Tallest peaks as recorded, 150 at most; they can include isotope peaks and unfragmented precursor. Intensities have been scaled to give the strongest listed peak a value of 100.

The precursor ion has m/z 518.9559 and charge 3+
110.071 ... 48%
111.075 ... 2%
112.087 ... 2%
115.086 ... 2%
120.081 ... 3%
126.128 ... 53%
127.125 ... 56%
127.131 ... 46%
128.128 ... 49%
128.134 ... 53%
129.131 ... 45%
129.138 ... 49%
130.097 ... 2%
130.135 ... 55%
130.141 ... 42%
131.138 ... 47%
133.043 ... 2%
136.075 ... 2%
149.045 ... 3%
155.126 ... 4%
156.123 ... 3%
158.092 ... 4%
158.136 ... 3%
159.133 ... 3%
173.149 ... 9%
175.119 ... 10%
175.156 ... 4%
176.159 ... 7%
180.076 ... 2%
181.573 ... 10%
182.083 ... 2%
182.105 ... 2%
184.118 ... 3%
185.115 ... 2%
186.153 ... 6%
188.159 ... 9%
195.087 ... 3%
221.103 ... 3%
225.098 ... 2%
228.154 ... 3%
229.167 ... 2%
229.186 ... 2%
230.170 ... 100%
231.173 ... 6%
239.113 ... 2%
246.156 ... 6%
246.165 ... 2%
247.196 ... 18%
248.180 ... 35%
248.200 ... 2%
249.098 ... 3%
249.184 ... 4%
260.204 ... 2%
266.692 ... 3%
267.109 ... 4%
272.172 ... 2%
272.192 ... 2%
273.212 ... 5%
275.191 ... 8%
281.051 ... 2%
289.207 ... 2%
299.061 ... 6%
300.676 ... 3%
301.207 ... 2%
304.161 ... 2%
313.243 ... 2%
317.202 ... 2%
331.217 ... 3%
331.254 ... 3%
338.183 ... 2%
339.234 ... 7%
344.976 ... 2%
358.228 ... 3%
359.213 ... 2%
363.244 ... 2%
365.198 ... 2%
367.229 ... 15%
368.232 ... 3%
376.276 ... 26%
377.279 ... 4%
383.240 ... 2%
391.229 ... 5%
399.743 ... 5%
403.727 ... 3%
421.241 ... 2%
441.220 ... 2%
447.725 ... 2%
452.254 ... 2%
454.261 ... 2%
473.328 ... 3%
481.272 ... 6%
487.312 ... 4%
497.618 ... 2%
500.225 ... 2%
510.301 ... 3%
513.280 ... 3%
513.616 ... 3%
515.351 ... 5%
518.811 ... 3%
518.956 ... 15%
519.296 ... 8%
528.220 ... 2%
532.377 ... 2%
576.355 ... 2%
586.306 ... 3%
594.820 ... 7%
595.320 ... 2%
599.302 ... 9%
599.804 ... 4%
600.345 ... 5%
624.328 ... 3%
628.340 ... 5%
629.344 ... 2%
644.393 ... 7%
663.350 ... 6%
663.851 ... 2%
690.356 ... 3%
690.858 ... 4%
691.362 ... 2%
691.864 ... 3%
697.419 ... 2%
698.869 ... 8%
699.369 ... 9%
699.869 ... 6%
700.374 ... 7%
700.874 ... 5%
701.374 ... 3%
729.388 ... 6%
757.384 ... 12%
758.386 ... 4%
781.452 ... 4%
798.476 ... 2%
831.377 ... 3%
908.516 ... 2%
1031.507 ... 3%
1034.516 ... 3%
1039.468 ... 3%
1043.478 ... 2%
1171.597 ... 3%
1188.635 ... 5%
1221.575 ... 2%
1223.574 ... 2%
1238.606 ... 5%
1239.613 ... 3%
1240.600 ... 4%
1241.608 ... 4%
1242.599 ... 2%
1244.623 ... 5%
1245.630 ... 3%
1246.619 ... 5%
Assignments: 110.07 is imm. H | 111.08 is imm. H isotope | 112.09 is imm. R-NH3 | 120.08 is imm. F | 126.13 is reporter | 127.13 is reporter | 127.13 is reporter | 128.13 is reporter | 128.13 is reporter | 129.13 is reporter | 129.14 is reporter | 130.14 is reporter | 130.14 is reporter | 131.14 is reporter | 184.12 is b1(2+) | 230.17 is cleaved tag | 231.17 is cleaved tag isotope | 266.69 is y2(2+) | 331.22 is y3(2+) | 339.23 is a1 | 367.23 is b1 | 368.23 is b1 isotope | 376.28 is y1 | 377.28 is y1 isotope | 391.23 is y4-NH3(2+) | 399.74 is y4(2+) | 447.73 is b6(2+) | 481.27 is b3 | 513.28 is precursor-NH3(3+) | 513.62 is precursor-NH3(3+) isotope | 515.35 is y2-NH3 | 518.96 is precursor(3+) | 532.38 is y2 | 586.31 is y8-NH3(2+) | 594.82 is y8(2+) | 595.32 is y8(2+) isotope | 600.35 is a4 | 628.34 is b4 | 629.34 is b4 isotope | 644.39 is y3-NH3 | 729.39 is a5 | 757.38 is b5 | 758.39 is b5 isotope | 781.45 is y4-NH3 | 798.48 is y4 | 1171.60 is y8-NH3 | 1188.64 is y8
Rank 1: (tmt)-HGGFEHERK(tmt) 99%
Mods: a TMT 6/10/11-plex tag on the N-terminus and a TMT 6/10/11-plex tag on K9; Molecular formula: C63[13C]8H109N19[15N]2O18; Monoisotopic mass: 1553.8469 Da; Error: -0.6 ppm; Intensity explained: 67%; Cleavages seen: 7 of 8; Source protein: Gasdermin-E (Gsdme, Q9Z2D3); Protein positions: 241-249; Measured neutral mass: 1553.846 Da; Order taken from the database: none

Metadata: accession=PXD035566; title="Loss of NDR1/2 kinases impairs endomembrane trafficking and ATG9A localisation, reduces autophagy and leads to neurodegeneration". The specimen is from Mus musculus. Conditions of this sample: strain: C57BL/6J background; material: hippocampus; time: postnatal day 20; extract: total proteome (phospho-enrichment flow-through), high-pH reversed-phase fraction; tmt mix: 5 control and 5 Ndr1/2 double knockout hippocampi; fraction: high-pH fraction 4. The sample was digested using trypsin. Acquisition details: instrument Orbitrap Eclipse, fragmentation HCD.